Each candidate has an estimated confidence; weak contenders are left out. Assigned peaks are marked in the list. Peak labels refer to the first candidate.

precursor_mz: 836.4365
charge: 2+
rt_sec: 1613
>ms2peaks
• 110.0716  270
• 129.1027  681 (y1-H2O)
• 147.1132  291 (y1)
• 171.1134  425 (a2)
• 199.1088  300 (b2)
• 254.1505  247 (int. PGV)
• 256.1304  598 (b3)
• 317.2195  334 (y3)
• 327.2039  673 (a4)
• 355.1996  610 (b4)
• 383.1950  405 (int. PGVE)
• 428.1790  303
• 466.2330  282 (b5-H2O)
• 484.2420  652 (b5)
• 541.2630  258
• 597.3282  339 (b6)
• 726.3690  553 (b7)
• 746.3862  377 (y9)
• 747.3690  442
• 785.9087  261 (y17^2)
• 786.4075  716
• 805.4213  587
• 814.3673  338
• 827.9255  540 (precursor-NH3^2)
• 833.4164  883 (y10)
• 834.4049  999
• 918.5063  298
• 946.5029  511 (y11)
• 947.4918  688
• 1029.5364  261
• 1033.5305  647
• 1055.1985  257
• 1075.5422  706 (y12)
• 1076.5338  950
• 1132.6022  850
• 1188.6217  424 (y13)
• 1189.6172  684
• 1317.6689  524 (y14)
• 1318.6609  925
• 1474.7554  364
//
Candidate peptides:
1. TPGVEIEISGGGSGNGIK | 99%
Modified residues: none
Formula: C70H118N20O27
Share of listed intensity explained: 52%
Backbone bonds with an ion: 11 of 17
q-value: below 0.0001
From protein: Phosphate-binding protein (pstS, Q728X5)
Residues: 49-66
Observed mass: 1670.858 Da
Order taken from the database: G10-N15, G16-I17

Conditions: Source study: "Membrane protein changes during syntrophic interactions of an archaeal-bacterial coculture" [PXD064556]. The study covers Nitratidesulfovibrio vulgaris str. Hildenborough and Methanococcus maripaludis S2. Experimental condition: material: whole cells; medium: CCMA medium, anaerobic, 37 °C; time: stationary phase. The protein sample was treated with trypsin for digestion. The instrument was Orbitrap Exploris 480, and the fragmentation method was HCD.